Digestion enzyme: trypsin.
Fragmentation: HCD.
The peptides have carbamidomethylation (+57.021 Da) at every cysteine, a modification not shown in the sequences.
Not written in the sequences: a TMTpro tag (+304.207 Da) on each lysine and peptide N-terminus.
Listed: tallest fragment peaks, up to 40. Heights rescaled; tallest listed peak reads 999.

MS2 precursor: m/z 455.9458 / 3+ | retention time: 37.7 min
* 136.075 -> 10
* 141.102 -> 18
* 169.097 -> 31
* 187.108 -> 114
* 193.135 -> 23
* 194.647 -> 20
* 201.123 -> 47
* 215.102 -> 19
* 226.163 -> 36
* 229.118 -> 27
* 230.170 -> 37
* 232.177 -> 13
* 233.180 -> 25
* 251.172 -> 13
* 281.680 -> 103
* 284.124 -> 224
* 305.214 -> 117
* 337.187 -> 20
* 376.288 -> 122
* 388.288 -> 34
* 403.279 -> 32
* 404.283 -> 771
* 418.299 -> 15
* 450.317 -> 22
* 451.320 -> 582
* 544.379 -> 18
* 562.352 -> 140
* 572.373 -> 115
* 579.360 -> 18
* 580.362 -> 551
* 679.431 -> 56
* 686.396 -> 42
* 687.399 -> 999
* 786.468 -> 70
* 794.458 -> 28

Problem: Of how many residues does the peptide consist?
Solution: Its length is 7 residues.

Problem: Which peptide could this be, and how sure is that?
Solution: VPADVEK
Confidence in the match: 0.99

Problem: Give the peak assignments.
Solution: int(PA-28) at 141.102 | int(PA) at 169.097 | int(DV-28) at 187.108 | int(VE-28) at 201.123 | int(DV) at 215.102 | y1^2 at 226.163 | int(VE) at 229.118 | y2-18^2 at 281.680 | int(PAD) at 284.124 | intact tag at 305.214 | a1 at 376.288 | b1 at 404.283 | y1 at 451.320 | a3 at 544.379 | y2-18 at 562.352 | b3 at 572.373 | y2 at 580.362 | y3 at 679.431 | b4 at 687.399 | b5 at 786.468 | y4 at 794.458

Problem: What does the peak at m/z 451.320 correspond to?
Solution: m/z 451.320 is due to y1, that is, the last residue (K), charge 1+.